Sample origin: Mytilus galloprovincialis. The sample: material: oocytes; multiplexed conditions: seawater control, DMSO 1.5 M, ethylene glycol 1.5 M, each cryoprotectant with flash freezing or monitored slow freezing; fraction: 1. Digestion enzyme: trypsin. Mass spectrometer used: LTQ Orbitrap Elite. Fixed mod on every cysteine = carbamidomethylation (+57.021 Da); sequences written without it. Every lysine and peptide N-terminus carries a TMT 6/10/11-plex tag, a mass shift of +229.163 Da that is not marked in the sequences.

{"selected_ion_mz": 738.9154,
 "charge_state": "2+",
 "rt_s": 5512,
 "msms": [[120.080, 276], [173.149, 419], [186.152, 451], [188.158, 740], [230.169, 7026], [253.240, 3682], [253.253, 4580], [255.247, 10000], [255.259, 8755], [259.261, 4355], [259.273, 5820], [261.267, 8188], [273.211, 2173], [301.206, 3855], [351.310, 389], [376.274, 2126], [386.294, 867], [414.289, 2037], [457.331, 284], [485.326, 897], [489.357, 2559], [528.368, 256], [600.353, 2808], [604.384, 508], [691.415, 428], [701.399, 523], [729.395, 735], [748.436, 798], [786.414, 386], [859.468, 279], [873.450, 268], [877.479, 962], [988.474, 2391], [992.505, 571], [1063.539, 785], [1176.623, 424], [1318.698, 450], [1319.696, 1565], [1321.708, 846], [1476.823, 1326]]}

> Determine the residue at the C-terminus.
K, that is, lysine.

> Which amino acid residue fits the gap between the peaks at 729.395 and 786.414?
The spacing of 57.019 matches glycine (G), whose residue mass is 57.021.

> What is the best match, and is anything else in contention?
* ALADEGSDIK - 99%

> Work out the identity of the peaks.
376.274	y1
489.357	y2
604.384	y3
691.415	y4
748.436	y5
877.479	y6
992.505	y7
1063.539	y8
1176.623	y9
301.206	b1
414.289	b2
485.326	b3
600.353	b4
729.395	b5
786.414	b6
873.450	b7
988.474	b8
859.468	y6-H2O
273.211	a1
386.294	a2
457.331	a3
701.399	a5
1476.823	prec
230.169	tag ion

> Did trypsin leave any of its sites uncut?
No site was missed.

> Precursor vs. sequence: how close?
The theoretical m/z is 738.9191, which gives an error of -5.1 ppm.

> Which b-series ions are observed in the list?
b1, b2, b3, b4, b5, b6, b7 and b8.